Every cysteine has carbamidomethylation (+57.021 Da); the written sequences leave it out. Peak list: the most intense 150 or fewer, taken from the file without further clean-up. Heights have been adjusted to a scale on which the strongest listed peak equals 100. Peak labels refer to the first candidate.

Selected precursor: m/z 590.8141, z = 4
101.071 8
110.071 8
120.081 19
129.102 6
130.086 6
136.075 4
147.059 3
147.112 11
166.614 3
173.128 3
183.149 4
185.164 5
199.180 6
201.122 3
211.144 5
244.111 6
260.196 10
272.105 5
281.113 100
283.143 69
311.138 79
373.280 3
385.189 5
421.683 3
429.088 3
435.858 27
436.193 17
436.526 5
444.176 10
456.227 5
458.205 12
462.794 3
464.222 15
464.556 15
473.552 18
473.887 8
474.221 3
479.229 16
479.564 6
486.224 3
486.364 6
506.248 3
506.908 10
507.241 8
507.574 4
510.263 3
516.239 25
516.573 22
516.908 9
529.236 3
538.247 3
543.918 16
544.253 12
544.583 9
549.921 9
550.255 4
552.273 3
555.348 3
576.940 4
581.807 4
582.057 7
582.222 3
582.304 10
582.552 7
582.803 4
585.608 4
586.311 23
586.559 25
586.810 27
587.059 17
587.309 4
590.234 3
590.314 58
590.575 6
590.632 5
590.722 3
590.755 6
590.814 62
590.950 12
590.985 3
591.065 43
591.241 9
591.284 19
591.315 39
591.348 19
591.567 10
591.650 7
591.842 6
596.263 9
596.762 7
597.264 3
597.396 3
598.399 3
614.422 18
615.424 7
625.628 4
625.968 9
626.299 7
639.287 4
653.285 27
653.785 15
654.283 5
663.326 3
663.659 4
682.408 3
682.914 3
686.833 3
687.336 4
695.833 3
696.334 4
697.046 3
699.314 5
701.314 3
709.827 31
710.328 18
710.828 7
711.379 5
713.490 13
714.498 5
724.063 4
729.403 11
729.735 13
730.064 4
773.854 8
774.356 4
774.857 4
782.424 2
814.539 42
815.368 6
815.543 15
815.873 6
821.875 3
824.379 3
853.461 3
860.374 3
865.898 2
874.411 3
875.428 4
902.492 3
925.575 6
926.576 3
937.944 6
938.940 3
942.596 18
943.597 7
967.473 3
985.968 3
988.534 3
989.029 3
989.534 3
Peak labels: 147.11 is y1 +K, 260.20 is y2 +I, 373.28 is y3 +L, 486.36 is y4 +L, 614.42 is y5 +Q, 713.49 is y6 +V, 814.54 is y7 +T, 942.60 is y8 +Q, 682.41 is y12++, 902.49 is y16++, 988.53 is y18++ +AT, 697.05 is y19+++ +L, 729.40 is y20+++ +P, 272.11 is b2 +(+43.01)-MP, 385.19 is b3 +L, 456.23 is b4 +A, 860.37 is b8, 596.26 is b11++ +HGH, 653.29 is b12++ +N, 435.86 is b12+++, 709.83 is b13++ +L, 473.55 is b13+++, 773.85 is b14++ +Q, 516.24 is b14+++, 824.38 is b15++ +T, 549.92 is b15+++, 937.94 is b17++ +VQ, 625.63 is b17+++, 663.33 is b18+++ +L, 129.10 is y1-H2O, 130.09 is y1-NH3, 597.40 is y5-NH3, 925.58 is y8-NH3, 462.79 is y8-H2O++, 701.31 is b13-NH3++, 815.37 is b15-H2O++, 985.97 is b18-NH3++, 147.06 is a1, 244.11 is a2, 586.31 is p-H2O++++, 586.56 is p-NH3++++, 590.81 is p++++, 173.13 is TV-CO internal, 183.15 is PL-CO internal, 201.12 is TV internal, 211.14 is PL internal, 101.07 is Imm-Q, 110.07 is Imm-H, 436.19 is b12+++ isotope, 436.53 is b12+++ 2nd isotope, 473.89 is b13+++ isotope, 474.22 is b13+++ 2nd isotope, 516.57 is b14+++ isotope, 516.91 is b14+++ 2nd isotope, 550.26 is b15+++ isotope, 586.81 is p-NH3++++ isotope, 587.06 is p-NH3++++ 2nd isotope, 587.31 is p-NH3++++ 3rd isotope, 591.07 is p++++ isotope, 591.32 is p++++ 2nd isotope, 591.57 is p++++ 3rd isotope, 596.76 is b11++ isotope, 597.26 is b11++ 2nd isotope, 598.40 is y5-NH3 isotope, 615.42 is y5 isotope, 625.97 is b17+++ isotope, 626.30 is b17+++ 2nd isotope, 653.79 is b12++ isotope, 654.28 is b12++ 2nd isotope, 663.66 is b18+++ isotope, 682.91 is y12++ isotope, 710.33 is b13++ isotope, 710.83 is b13++ 2nd isotope, 714.50 is y6 isotope, 729.74 is y20+++ isotope, 730.06 is y20+++ 2nd isotope, 774.36 is b14++ isotope, 774.86 is b14++ 2nd isotope, 815.54 is y7 isotope, 815.87 is b15-H2O++ isotope, 926.58 is y8-NH3 isotope, 943.60 is y8 isotope, 989.03 is y18++ isotope, 989.53 is y18++ 2nd isotope
ID: (+43.01)-MPLATSTDHGHNLQTVQLLIK [0.99]
Elemental formula: C102H170N30O32S; Share of listed intensity explained: 56%; Backbone bonds with an ion: 17 of 20; Source protein: Spectrin beta chain, non-erythrocytic 1 (SPTBN1, Q01082); Residues: 1505-1525; Organism: Homo sapiens; Precursor neutral mass: 2359.227 Da; Stretches of unproven order: S6-D8, G10-H11

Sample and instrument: Organism(s): Homo sapiens. The proteins were cleaved with trypsin. Ions fragmented via HCD.